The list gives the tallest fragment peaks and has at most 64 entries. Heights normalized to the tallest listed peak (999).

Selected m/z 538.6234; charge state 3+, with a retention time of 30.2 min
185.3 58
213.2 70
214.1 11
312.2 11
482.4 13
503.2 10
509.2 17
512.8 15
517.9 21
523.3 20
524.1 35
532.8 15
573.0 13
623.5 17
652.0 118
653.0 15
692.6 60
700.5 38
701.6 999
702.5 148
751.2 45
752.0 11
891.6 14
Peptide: IVVGTVFDDIHDVGK (strong, 90%)
Calculated mass: 1612.8461 Da; Error: +1.4 ppm; Explained intensity: 74%; Cleavages seen: 4 of 14; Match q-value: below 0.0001; Order not shown by the fragments: G4-V6, F7-K15
Peak assignments: 213.2 b2+, 523.3 y9++, 652.0 y12++, 692.6 y13-H2O++, 701.6 y13++, 751.2 y14++

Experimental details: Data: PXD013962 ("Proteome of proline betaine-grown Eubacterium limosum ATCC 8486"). The analysed material came from Eubacterium limosum. Experimental condition: strain: ATCC 8486; material: cells; medium: defined medium with 50 mM proline betaine; treatment: growth substrate proline betaine. The digestion used trypsin. Source instrument: Orbitrap Fusion. Low-resolution MS/MS; allow 0.5 m/z on fragment masses.